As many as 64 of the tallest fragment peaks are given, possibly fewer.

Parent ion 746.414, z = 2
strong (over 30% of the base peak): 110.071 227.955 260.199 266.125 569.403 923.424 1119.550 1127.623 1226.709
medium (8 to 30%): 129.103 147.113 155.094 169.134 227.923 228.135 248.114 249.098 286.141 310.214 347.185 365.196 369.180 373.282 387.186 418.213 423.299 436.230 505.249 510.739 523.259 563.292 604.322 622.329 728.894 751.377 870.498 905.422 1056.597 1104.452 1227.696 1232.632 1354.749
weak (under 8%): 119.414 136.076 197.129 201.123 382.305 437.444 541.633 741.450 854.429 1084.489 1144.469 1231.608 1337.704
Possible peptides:
1. HQVASVEGDPVILK (confident)
Formula: C66H110N18O21; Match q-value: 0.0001; Observed mass: 1490.813 Da
Fragment annotation:
147.113	y1
260.199	y2
373.282	y3
569.403	y5
741.450	y7
870.498	y8
1056.597	y10
1127.623	y11
1226.709	y12
1354.749	y13
266.125	b2
365.196	b3
436.230	b4
523.259	b5
622.329	b6
751.377	b7
923.424	b9
510.739	b10 2+
1119.550	b11
1232.632	b12
129.103	y1-H2O
248.114	b2-H2O
249.098	b2-NH3
347.185	b3-H2O
418.213	b4-H2O
505.249	b5-H2O
604.322	b6-H2O
905.422	b9-H2O
169.134	PV-CO internal
197.129	PV internal
228.135	QV internal
286.141	VEG internal
310.214	PVI internal
369.180	GDPV internal
387.186	ASVE internal
423.299	PVIL internal
110.071	immonium H

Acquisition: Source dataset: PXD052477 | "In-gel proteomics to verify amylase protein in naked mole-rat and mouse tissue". Organisms in this study: Mus musculus and Heterocephalus glaber. Experimental condition: extract: in-gel tryptic digest. Protease: trypsin. Measured on Orbitrap Exploris 480 (HCD).